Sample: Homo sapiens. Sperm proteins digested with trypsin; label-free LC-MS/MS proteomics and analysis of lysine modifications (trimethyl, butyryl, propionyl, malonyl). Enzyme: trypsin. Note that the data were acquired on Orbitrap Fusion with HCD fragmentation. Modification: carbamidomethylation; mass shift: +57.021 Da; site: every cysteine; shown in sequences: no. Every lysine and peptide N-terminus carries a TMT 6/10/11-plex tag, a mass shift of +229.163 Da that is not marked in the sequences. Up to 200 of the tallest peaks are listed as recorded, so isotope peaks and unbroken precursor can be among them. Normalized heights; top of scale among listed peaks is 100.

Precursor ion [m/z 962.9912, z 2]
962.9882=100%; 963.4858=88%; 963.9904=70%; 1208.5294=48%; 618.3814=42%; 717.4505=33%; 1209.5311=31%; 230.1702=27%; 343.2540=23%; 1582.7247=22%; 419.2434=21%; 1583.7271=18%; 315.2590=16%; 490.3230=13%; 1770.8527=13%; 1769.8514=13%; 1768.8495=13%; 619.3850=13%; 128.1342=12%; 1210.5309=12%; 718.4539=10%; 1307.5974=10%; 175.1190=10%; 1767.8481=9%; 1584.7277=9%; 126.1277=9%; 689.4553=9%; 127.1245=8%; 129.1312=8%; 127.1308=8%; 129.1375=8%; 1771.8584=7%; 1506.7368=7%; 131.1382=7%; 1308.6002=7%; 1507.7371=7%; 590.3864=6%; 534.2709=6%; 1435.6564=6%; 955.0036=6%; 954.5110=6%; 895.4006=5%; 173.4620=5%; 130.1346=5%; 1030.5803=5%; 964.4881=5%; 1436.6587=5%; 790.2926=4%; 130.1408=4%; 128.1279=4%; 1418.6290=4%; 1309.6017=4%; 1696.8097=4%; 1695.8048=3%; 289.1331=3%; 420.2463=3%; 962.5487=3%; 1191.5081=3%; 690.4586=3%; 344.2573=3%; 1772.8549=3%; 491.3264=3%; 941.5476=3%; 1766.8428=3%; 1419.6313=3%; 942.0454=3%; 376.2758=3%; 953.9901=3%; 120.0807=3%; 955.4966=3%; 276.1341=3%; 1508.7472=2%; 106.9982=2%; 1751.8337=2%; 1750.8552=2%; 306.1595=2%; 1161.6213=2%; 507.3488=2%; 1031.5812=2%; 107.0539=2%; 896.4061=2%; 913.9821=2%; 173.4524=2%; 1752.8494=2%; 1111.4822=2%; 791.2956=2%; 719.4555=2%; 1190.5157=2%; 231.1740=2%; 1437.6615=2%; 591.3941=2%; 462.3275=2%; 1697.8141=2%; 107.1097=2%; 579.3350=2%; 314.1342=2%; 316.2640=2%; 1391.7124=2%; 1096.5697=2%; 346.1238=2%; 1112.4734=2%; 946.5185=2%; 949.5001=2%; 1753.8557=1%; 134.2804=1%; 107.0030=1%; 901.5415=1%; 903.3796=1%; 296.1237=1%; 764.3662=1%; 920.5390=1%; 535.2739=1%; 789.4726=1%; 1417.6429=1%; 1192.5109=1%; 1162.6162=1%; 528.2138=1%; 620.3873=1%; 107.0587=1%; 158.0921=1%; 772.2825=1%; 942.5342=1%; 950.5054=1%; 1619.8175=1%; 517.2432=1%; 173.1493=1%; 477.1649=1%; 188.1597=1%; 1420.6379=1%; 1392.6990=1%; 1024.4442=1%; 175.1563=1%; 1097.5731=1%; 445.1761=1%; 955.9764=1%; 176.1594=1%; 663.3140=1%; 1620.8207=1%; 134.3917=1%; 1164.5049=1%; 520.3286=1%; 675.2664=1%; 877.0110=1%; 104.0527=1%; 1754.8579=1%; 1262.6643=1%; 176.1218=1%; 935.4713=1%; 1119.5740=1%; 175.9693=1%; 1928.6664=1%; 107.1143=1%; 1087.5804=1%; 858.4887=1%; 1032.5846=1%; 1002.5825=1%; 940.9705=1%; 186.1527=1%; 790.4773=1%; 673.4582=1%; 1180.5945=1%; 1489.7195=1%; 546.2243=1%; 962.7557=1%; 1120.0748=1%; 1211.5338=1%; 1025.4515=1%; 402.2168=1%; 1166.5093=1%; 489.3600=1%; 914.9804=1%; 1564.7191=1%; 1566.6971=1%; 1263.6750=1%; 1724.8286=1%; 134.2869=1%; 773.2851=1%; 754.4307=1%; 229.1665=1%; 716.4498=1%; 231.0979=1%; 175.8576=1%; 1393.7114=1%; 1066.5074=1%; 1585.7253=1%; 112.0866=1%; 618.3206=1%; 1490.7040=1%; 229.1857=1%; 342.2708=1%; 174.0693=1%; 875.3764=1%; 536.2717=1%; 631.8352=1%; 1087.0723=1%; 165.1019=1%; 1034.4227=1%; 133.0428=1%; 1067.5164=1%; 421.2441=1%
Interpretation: IFQVPSEMTEDIMR
Match confidence: 99%
Other contenders: none found
Modified residues: only the fixed ones
Precursor error: +2.1 ppm
Bond coverage: 13 of 13
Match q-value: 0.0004
Protein match: Spermatogenesis-associated protein 19, mitochondrial (SPATA19, Q7Z5L4)
Position in protein: 124-137
Taxon: Homo sapiens
Measured neutral mass: 1923.968 Da
Residues whose order the peaks leave open: none
Peak annotations: 175.1190 is y1 +R | 306.1595 is y2 +M | 419.2434 is y3 +I | 534.2709 is y4 +D | 663.3140 is y5 +E | 764.3662 is y6 +T | 895.4006 is y7 +M | 1024.4442 is y8 +E | 1111.4822 is y9 +S | 1208.5294 is y10 +P | 1307.5974 is y11 +V | 1435.6564 is y12 +Q | 1582.7247 is y13 +F | 343.2540 is b1 +I | 490.3230 is b2 +F | 618.3814 is b3 +Q | 717.4505 is b4 +V | 901.5415 is b6 +PS | 1030.5803 is b7 +E | 1161.6213 is b8 +M | 1262.6643 is b9 +T | 1391.7124 is b10 +E | 1506.7368 is b11 +D | 1619.8175 is b12 +I | 1750.8552 is b13 +M | 158.0921 is y1-NH3 | 289.1331 is y2-NH3 | 402.2168 is y3-NH3 | 517.2432 is y4-NH3 | 1190.5157 is y10-H2O | 1191.5081 is y10-NH3 | 1417.6429 is y12-H2O | 1418.6290 is y12-NH3 | 1564.7191 is y13-H2O | 1489.7195 is b11-NH3 | 315.2590 is a1 | 462.3275 is a2 | 590.3864 is a3 | 689.4553 is a4 | 1002.5825 is a7 | 953.9901 is p-H2O 2+ | 962.9882 is p 2+ | 231.0979 is TE internal | 276.1341 is FQ internal | 296.1237 is PSE-H2O internal | 314.1342 is PSE internal | 346.1238 is TED internal | 445.1761 is PSEM internal | 477.1649 is MTED internal | 546.2243 is PSEMT internal | 675.2664 is PSEMTE internal | 104.0527 is imm(M) | 112.0866 is imm(R-NH3) | 120.0807 is imm(F) | 230.1702 is tag ion | 126.1277 is reporter ion | 127.1245 is reporter ion | 127.1308 is reporter ion | 128.1279 is reporter ion | 128.1342 is reporter ion | 129.1312 is reporter ion | 129.1375 is reporter ion | 130.1346 is reporter ion | 130.1408 is reporter ion | 131.1382 is reporter ion | 231.1740 is tag ion 13C | 316.2640 is a1 13C | 344.2573 is b1 13C | 420.2463 is y3 13C | 491.3264 is b2 13C | 535.2739 is y4 13C | 591.3941 is a3 13C | 619.3850 is b3 13C | 620.3873 is b3 13C2 | 690.4586 is a4 13C | 718.4539 is b4 13C | 719.4555 is b4 13C2 | 896.4061 is y7 13C | 963.4858 is p 2+ 13C | 963.9904 is p 2+ 13C2 | 964.4881 is p 2+ 13C3 | 1025.4515 is y8 13C | 1031.5812 is b7 13C | 1032.5846 is b7 13C2 | 1162.6162 is b8 13C | 1192.5109 is y10-NH3 13C | 1209.5311 is y10 13C | 1210.5309 is y10 13C2 | 1211.5338 is y10 13C3 | 1263.6750 is b9 13C | 1308.6002 is y11 13C | 1309.6017 is y11 13C2 | 1419.6313 is y12-NH3 13C | 1420.6379 is y12-NH3 13C2 | 1436.6587 is y12 13C | 1437.6615 is y12 13C2 | 1507.7371 is b11 13C | 1508.7472 is b11 13C2 | 1583.7271 is y13 13C | 1584.7277 is y13 13C2 | 1585.7253 is y13 13C3 | 1620.8207 is b12 13C